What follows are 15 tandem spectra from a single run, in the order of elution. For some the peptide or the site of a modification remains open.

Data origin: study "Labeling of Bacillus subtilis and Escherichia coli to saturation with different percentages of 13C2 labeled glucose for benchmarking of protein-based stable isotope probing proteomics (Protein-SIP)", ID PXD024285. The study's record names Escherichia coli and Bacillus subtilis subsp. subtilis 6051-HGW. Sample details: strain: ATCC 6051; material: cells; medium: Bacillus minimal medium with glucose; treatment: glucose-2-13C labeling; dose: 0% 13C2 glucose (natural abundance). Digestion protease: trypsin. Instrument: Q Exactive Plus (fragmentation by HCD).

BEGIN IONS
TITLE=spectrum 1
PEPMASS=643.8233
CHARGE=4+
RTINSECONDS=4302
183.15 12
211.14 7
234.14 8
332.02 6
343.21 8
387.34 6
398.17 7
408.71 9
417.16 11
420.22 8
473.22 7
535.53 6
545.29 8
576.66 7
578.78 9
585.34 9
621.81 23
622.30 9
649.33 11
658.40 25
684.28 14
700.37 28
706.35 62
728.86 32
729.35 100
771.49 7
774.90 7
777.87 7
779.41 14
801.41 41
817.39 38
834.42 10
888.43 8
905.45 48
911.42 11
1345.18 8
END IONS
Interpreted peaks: PL-CO internal = 183.15, PL internal = 211.14, y2 = 234.14, y8-H2O(2+) = 408.71, N[+0.9840]SVD internal = 417.16, y3 = 420.22, b10(2+) = 578.78, b11(2+) = 622.30, y6 = 649.33, y7 = 706.35, b13(2+) = 729.35, b14(2+) = 777.87, b7 = 779.41, y8-NH3 = 817.39, y8 = 834.42, y9-NH3 = 888.43, y9 = 905.45
Match: AVKEDHVYVN[+0.9840]SVDPLAQGGTAWSK
Confidence in the match: 75%
Other candidates: AVKEDHVYVNSVDPLAQGGTAWSK as its M+1 isotope 5%
The extra dalton could be deamidation or an isotope peak.

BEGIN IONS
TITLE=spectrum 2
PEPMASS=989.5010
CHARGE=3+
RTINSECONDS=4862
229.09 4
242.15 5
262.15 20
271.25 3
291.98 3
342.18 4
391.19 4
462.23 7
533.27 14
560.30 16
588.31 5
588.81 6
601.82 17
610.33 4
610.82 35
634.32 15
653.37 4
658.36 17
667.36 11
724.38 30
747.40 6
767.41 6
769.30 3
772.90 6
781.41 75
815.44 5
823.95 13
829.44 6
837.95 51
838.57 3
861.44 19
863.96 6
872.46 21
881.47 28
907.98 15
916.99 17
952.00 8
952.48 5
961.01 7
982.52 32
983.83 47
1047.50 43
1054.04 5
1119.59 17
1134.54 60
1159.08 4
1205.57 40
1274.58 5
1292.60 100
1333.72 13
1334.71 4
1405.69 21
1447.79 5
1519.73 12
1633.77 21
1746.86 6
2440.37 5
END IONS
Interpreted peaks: NN internal = 229.09, b3 = 242.15, y2 = 262.15, y3 = 391.19, y4 = 462.23, y5 = 533.27, b10(2+) = 560.30, b11-H2O(2+) = 601.82, b11(2+) = 610.82, y6 = 634.32, b12-H2O(2+) = 658.36, b12(2+) = 667.36, b13(2+) = 724.38, y7 = 747.40, b14-NH3(2+) = 772.90, b14(2+) = 781.41, b15-NH3(2+) = 829.44, b15(2+) = 837.95, y8 = 861.44, b16-H2O(2+) = 872.46, b16(2+) = 881.47, b17-H2O(2+) = 907.98, b17(2+) = 916.99, b9 = 982.52, parent-NH3(3+) = 983.83, y10 = 1047.50, b10 = 1119.59, y11 = 1134.54, y12 = 1205.57, y13 = 1292.60, b12 = 1333.72, y14 = 1405.69, y15 = 1519.73, y16 = 1633.77, y17 = 1746.86
Match: LGAVQN[+0.9840]RLEHTINNLSASGENLTAAESR
Confidence in the match: 90%
Other candidates: LGAVQ[+0.9840]NRLEHTINNLSASGENLTAAESR 5%
These differ only in where the modification sits.
Precursor mass error: -1.4 ppm

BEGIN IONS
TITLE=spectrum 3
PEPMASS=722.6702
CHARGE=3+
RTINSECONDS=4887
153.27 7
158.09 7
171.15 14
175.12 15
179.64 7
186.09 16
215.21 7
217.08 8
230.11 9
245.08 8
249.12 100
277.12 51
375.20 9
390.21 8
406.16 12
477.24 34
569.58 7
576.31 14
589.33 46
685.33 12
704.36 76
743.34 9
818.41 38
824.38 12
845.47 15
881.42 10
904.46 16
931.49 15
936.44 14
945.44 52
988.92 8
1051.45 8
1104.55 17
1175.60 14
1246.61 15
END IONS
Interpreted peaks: y1-NH3 = 158.09, y1 = 175.12, DT internal = 217.08, a2 = 249.12, b2 = 277.12, y3 = 375.20, b3 = 406.16, y5 = 589.33, y12(2+) = 685.33, y6 = 704.36, y14(2+) = 824.38, y8 = 904.46, y16-H2O(2+) = 936.44, y16(2+) = 945.44, y10 = 1104.55, y11 = 1175.60
Match: FEELYDH[+57.0215]AAETVDTIAER
Confidence in the match: 75%
Other candidates: none in contention

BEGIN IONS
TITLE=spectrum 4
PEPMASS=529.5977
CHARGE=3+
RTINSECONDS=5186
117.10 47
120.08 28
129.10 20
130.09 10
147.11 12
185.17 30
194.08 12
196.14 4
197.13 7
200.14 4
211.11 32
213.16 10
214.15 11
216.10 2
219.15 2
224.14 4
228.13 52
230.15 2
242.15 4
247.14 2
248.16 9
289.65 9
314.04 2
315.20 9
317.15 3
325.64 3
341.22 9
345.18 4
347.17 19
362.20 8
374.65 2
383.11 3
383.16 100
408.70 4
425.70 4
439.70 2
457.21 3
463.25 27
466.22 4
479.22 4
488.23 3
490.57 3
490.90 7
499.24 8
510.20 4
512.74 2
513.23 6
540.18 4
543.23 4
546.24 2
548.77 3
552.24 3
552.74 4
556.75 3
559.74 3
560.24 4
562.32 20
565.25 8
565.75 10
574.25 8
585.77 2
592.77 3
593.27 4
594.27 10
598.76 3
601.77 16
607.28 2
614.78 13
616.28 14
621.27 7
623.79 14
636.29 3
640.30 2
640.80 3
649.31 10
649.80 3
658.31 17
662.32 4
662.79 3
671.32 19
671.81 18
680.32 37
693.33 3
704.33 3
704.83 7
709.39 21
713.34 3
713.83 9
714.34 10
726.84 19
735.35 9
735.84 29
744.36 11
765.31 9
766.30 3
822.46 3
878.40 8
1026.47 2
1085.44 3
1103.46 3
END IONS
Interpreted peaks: imm. F = 120.08, y1-H2O = 129.10, y1-NH3 = 130.09, y1 = 147.11, LV-CO internal = 185.17, a2 = 200.14, b2-NH3 = 211.11, LV internal = 213.16, QL-CO internal = 214.15, TN internal = 216.10, FV-CO internal = 219.15, b2 = 228.13, y2-H2O = 230.15, QL internal = 242.15, FV internal = 247.14, y2 = 248.16, TNT internal = 317.15, b3 = 341.22, y3-NH3 = 345.18, y3 = 362.20, y4 = 463.25, y8-H2O(2+) = 479.22, y8(2+) = 488.23, y5 = 562.32, y10-H2O(2+) = 565.25, y10-H2O(2+) isotope = 565.75, y10(2+) = 574.25, y11-H2O(2+) = 614.78, y11(2+) = 623.79, y12-H2O(2+) = 671.32, y12-NH3(2+) = 671.81, y12(2+) = 680.32, y6 = 709.39, y13-H2O(2+) = 735.35, y13-NH3(2+) = 735.84, y13(2+) = 744.36, b7 = 765.31, y7 = 822.46, b8 = 878.40
Match: VQLVGDDLFVTNTK with a calcium ion in place of two protons (+37.947 Da); the site is not settled
Confidence in the match: 90%
Other candidates: none in contention

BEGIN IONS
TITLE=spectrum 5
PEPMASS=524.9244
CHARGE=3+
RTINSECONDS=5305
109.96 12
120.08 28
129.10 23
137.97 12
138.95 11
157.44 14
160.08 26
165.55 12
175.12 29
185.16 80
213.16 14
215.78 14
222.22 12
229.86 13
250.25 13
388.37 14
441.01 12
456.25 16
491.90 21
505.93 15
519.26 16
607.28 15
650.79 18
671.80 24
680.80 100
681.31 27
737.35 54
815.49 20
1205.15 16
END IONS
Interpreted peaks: imm. F = 120.08, y1 = 175.12, a2 = 185.16, b2 = 213.16, y4-H2O = 456.25, y13(3+) = 491.90, parent-NH3(3+) = 519.26, y11(2+) = 607.28, y12-H2O(2+) = 671.80, y12(2+) = 680.80, y13(2+) = 737.35
Match: VLFEISGVSEEVAR, carrying a calcium ion in place of two protons (+37.947 Da) at an undetermined site
Confidence in the match: 30%
Other candidates: none in contention

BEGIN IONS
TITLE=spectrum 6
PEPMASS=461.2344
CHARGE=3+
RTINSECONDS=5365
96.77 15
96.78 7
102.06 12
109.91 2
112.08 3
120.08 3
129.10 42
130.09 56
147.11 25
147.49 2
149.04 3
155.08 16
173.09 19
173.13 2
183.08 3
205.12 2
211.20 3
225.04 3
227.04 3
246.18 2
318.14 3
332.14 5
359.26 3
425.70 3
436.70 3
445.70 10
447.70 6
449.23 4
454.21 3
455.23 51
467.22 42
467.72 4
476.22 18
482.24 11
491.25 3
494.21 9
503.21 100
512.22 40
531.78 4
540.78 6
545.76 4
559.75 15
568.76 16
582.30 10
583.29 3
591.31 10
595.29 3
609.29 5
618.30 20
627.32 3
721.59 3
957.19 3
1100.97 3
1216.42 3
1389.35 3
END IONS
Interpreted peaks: a1 = 102.06, y1-H2O = 129.10, y1-NH3 = 130.09, y1 = 147.11, a2 = 173.09, b2-H2O = 183.08, y2 = 246.18, y3 = 359.26, parent-H2O(3+) = 455.23, y8-H2O(2+) = 482.24, y8(2+) = 491.25, y9-H2O(2+) = 531.78, y9(2+) = 540.78, y10-H2O(2+) = 582.30, y10(2+) = 591.31
Match: EATVLELNDLVK with a calcium ion in place of two protons (+37.947 Da) (unlocalised)
Confidence in the match: 90%
Other candidates: none in contention

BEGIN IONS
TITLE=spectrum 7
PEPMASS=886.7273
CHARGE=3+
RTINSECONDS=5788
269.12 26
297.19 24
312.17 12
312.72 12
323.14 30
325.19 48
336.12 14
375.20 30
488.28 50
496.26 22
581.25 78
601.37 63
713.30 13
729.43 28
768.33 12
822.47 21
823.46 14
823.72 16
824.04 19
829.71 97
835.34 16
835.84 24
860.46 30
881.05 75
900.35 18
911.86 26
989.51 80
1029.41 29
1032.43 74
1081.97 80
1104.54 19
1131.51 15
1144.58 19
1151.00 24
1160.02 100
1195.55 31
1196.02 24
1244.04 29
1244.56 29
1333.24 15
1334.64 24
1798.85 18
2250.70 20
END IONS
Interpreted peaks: b3 = 269.12, b4-NH3 = 323.14, PAGV internal = 325.19, y3 = 375.20, y4 = 488.28, b6 = 496.26, y5 = 601.37, y6 = 729.43, y22(3+) = 829.71, y7 = 860.46, parent-NH3(3+) = 881.05, y15(2+) = 911.86, y8 = 989.51, b11-NH3 = 1029.41, y17(2+) = 1032.43, y18(2+) = 1081.97, y9 = 1104.54, y19(2+) = 1131.51, y20-H2O(2+) = 1151.00, y20(2+) = 1160.02, y21(2+) = 1195.55, y22(2+) = 1244.04, y11 = 1334.64
Match: GNPAGVVLQGDDYTEDEMQIIAER + a calcium ion in place of two protons (+37.947 Da) (site open)
Confidence in the match: 90%
Other candidates: none in contention

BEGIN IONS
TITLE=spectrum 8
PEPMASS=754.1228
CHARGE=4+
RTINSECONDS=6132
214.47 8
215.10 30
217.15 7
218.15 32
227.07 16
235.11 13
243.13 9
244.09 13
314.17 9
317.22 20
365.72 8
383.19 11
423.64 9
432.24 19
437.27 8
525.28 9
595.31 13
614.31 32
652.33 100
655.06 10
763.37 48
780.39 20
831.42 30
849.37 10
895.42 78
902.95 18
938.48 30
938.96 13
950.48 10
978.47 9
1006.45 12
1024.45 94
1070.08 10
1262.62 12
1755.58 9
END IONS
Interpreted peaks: b2 = 215.10, y2 = 218.15, SF internal = 235.11, IE internal = 243.13, DQ internal = 244.09, b3 = 314.17, y3 = 317.22, b4-H2O = 383.19, y4 = 432.24, y5 = 595.31, y6 = 652.33, y7-NH3 = 763.37, y7 = 780.39, b8 = 849.37, y8 = 895.42, b17(2+) = 902.95, b18(2+) = 938.48, y9-H2O = 1006.45, y9 = 1024.45, b12 = 1262.62
Match: VDVSFDADKVSVKDIADAIEDQGYDVAK as its M+1 isotope
Confidence in the match: 99%
Other candidates: none in contention

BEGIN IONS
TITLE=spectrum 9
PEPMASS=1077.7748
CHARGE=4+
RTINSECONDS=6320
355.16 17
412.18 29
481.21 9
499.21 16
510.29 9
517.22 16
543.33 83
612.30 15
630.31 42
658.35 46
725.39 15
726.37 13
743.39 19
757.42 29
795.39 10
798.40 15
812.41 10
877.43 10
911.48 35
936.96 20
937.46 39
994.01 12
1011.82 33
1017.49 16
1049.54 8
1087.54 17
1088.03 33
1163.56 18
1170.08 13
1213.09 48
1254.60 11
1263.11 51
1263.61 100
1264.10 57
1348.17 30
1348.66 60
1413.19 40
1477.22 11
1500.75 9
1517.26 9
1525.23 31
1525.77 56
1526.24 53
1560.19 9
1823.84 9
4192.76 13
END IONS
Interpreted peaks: PQE internal = 355.16, PQEG internal = 412.18, b5-H2O = 499.21, b5 = 517.22, y5 = 543.33, b6-H2O = 612.30, b6 = 630.31, y6 = 658.35, b7-H2O = 725.39, b7-NH3 = 726.37, b7 = 743.39, y7 = 757.42, b8-H2O = 812.41, b9-H2O = 911.48, y17(2+) = 936.96, y17(2+) isotope = 937.46, y9 = 1049.54, y20(2+) = 1087.54, y20(2+) isotope = 1088.03, y10 = 1163.56, y23-NH3(2+) = 1254.60, y23(2+) = 1263.11, y23(2+) isotope = 1263.61, y25(2+) = 1348.17, y25(2+) isotope = 1348.66, y13 = 1500.75, y28(2+) = 1525.23
Match: NSSIDILSVSDQPQEGITSYSTLGLSDHSINYEVN[+0.9840]GTPLR
Confidence in the match: 90%
Other candidates: none in contention
Precursor mass error: -0.4 ppm

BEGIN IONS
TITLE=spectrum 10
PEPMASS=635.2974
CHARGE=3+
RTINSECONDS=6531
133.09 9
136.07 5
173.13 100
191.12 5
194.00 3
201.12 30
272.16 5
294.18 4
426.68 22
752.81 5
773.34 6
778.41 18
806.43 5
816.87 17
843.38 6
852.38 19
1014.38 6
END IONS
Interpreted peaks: imm. Y = 136.07, a2 = 173.13, b2 = 201.12, b3 = 272.16, y13(2+) = 773.34, y14(2+) = 816.87, y15-H2O(2+) = 843.38, y15(2+) = 852.38
Match: SIASPSVGDFVFFTTYK, carrying a calcium ion in place of two protons (+37.947 Da) at an undetermined site
Confidence in the match: 40%
Other candidates: none in contention

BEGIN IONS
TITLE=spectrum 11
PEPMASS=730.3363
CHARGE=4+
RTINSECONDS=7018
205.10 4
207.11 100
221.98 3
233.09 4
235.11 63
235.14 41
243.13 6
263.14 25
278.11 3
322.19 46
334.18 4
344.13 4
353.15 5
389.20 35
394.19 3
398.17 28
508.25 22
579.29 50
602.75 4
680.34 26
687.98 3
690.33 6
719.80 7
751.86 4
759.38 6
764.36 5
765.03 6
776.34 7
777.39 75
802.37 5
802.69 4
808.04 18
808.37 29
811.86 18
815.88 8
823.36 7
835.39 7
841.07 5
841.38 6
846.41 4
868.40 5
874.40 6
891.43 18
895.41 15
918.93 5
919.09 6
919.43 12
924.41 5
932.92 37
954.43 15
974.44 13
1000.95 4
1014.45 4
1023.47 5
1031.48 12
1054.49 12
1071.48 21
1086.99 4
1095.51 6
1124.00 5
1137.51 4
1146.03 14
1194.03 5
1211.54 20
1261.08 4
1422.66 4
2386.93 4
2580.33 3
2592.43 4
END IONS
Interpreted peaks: a2 = 207.11, MT internal = 233.09, b2 = 235.11, YV-CO internal = 235.14, EL internal = 243.13, YV internal = 263.14, YN internal = 278.11, y2 = 322.19, AYV internal = 334.18, y7(2+) = 389.20, b3 = 398.17, y4 = 508.25, y5 = 579.29, y6 = 680.34, y7-H2O = 759.38, y7 = 777.39, y8-NH3 = 874.40, y8 = 891.43, y17(2+) = 974.44, y9 = 1054.49, y19-NH3(2+) = 1086.99, y19(2+) = 1095.51, y20-NH3(2+) = 1137.51, y20(2+) = 1146.03, y21(2+) = 1211.54, y22(2+) = 1261.08
Match: YAYVMTELSNEVIALEYNPTAGEFR, carrying a calcium ion in place of two protons (+37.947 Da) at an undetermined site
Confidence in the match: 90%
Other candidates: none in contention

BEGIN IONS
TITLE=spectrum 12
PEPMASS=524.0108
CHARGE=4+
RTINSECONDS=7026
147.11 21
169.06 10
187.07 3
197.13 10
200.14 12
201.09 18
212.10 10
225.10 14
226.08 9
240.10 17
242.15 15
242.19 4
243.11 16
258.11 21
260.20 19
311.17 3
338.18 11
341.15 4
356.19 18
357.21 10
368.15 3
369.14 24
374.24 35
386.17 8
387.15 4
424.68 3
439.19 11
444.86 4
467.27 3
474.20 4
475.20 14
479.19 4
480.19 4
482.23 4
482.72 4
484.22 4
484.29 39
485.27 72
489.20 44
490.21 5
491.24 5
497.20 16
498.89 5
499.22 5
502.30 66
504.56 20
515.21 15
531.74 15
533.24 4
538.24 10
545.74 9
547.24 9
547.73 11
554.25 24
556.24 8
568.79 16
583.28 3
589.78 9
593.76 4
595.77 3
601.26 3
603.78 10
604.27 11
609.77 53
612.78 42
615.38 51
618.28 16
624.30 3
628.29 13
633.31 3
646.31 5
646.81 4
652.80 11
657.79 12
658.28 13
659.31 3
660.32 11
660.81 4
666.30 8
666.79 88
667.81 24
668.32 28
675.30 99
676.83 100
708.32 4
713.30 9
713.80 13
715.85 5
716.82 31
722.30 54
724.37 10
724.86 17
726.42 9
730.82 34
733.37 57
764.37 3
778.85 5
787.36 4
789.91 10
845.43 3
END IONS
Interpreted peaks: y1 = 147.11, b2-H2O = 169.06, b2 = 187.07, b3-H2O = 240.10, y2-H2O = 242.19, b3 = 258.11, y2 = 260.20, IQN internal = 356.19, y3-NH3 = 357.21, b4-H2O = 369.14, y3 = 374.24, GAEQ internal = 386.17, b4 = 387.15, y4-H2O = 484.29, y4-NH3 = 485.27, b5-H2O = 497.20, y4 = 502.30, b5 = 515.21, y5 = 615.38, y10-H2O(2+) = 624.30, b6 = 628.29, y10(2+) = 633.31, y11-NH3(2+) = 668.32, y11(2+) = 676.83, y12-H2O(2+) = 724.37, y12-NH3(2+) = 724.86, y6-NH3 = 726.42, y12(2+) = 733.37, y13(2+) = 789.91, y14-NH3(2+) = 845.43
Match: EGAEQIISEIQNQLQNLK with a calcium ion in place of two protons (+37.947 Da); the site is not settled
Confidence in the match: 90%
Other candidates: none in contention

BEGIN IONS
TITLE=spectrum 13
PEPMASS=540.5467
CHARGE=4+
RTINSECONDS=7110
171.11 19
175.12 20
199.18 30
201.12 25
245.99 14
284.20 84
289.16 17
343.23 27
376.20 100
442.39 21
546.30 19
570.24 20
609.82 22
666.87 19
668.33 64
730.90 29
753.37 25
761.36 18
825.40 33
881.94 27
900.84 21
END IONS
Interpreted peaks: b2 = 171.11, b3 = 284.20, y3 = 343.23, y12(2+) = 668.33, y14(2+) = 753.37, y16(2+) = 825.40, y17(2+) = 881.94
Match: IGLILGSGLGILADEIENPVK plus a calcium ion in place of two protons (+37.947 Da), site not determined
Confidence in the match: 40%
Other candidates: none in contention

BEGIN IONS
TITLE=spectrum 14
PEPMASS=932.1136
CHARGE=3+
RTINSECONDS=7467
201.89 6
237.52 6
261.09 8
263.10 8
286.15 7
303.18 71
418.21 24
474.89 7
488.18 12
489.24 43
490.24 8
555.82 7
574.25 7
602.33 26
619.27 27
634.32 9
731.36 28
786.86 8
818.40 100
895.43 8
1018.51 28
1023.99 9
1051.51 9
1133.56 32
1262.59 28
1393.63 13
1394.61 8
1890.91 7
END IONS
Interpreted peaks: FD internal = 263.10, y2-NH3 = 286.15, y2 = 303.18, y3 = 418.21, b4-H2O = 488.18, y4 = 489.24, y5 = 602.33, b5 = 619.27, y6 = 731.36, y7 = 818.40, b7 = 895.43, y9 = 1018.51, b9 = 1051.51, y10 = 1133.56, y11 = 1262.59
Match: ENFDLIYGVGYLM[+15.9949]EDSISEIADQR as its M+1 isotope
Confidence in the match: 90%
Other candidates: none in contention

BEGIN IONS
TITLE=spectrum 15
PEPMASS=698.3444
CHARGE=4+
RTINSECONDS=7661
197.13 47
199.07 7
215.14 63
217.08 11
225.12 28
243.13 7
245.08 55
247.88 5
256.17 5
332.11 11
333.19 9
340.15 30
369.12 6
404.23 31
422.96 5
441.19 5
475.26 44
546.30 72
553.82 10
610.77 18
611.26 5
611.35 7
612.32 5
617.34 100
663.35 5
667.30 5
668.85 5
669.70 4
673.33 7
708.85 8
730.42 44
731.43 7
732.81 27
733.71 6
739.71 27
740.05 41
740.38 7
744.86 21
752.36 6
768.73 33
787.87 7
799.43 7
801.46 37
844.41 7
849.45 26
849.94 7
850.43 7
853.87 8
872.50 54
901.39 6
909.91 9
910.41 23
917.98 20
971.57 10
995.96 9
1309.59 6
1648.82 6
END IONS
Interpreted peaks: ES-H2O internal = 199.07, a2 = 215.14, ES internal = 217.08, b2-H2O = 225.12, b2 = 243.13, DE internal = 245.08, AAL internal = 256.17, DES internal = 332.11, y3 = 333.19, b3-H2O = 340.15, y4 = 404.23, y5 = 475.26, y6 = 546.30, y18(3+) = 612.32, y7 = 617.34, y14(2+) = 668.85, y8 = 730.42, y22(3+) = 739.71, y22(3+) isotope = 740.05, y23(3+) = 768.73, y9 = 801.46, y17(2+) = 849.45, b15(2+) = 853.87, y10 = 872.50, b16-H2O(2+) = 901.39, b16(2+) = 910.41, y18(2+) = 917.98, y11 = 971.57
Match: ELDESPDGIHTFLDDIVAALAAAAASR and a sodium ion in place of a proton (+21.982 Da), position not fixed by the fragments
Confidence in the match: 90%
Other candidates: none in contention